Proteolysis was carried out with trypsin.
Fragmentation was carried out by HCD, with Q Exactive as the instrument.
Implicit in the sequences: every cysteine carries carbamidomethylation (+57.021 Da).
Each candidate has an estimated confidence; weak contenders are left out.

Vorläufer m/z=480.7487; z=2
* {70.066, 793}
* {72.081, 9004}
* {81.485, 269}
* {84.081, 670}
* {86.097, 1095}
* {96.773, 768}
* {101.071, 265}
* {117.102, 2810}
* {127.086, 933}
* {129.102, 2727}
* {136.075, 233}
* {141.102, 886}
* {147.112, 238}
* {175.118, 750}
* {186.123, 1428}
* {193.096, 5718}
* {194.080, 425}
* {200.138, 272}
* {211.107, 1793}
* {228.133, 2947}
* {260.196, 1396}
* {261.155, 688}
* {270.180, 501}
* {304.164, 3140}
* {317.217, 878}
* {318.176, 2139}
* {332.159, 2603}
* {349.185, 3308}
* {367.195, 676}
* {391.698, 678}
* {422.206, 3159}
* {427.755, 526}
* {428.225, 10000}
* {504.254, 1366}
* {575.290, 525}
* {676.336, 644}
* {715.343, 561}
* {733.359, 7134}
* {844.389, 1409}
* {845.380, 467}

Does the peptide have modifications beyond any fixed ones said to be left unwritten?
The answer is no.

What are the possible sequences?
1) VQGTAWGGGK [99%]

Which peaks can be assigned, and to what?
V immonium = 72.081, K-NH3 immonium = 84.081, Q immonium = 101.071, y1-H2O = 129.102, y1 = 147.112, y2-H2O = 186.123, a2 = 200.138, b2-NH3 = 211.107, b2 = 228.133, y3 = 261.155, y4 = 318.176, y9-H2O++ = 422.206, y5 = 504.254, y6 = 575.290, y7 = 676.336, y8-H2O = 715.343, y8 = 733.359, y9-NH3 = 844.389